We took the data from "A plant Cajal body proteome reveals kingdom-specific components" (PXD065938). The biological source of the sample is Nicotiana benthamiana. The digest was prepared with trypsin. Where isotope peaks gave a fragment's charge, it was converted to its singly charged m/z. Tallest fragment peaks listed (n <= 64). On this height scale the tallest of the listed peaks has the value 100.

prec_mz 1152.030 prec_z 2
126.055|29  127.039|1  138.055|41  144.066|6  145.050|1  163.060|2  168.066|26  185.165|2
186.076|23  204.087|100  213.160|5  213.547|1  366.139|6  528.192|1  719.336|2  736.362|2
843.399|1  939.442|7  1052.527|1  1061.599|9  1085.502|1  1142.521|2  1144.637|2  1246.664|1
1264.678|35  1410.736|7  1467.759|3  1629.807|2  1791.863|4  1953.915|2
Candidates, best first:
  VIIPN[+1241.4545]NTYK (0.90)
Modified residues: an N-glycan of composition HexNAc3Hex3Fuc1 on N5 | Chemical formula: C97H159N15O48 | Monoisotopic mass: 2302.0462 Da | Explained intensity: 85% | Neutral mass: 2302.045 Da | Order taken from the database: V1-I2, P4-K9
Assigned peaks: 736.36 (y6); 213.16 (b2); 719.34 (y6-NH3); 185.17 (a2); 138.06 (oxonium HexNAc fragment); 144.07 (oxonium HexNAc fragment); 168.07 (oxonium HexNAc-2H2O); 186.08 (oxonium HexNAc-H2O); 204.09 (oxonium HexNAc); 366.14 (oxonium HexHexNAc); 528.19 (oxonium Hex2HexNAc); 1061.60 (Y0); 1264.68 (Y1); 1410.74 (Y1+Fuc); 1467.76 (Y2); 1629.81 (Y3); 1791.86 (Y4); 1953.92 (Y5)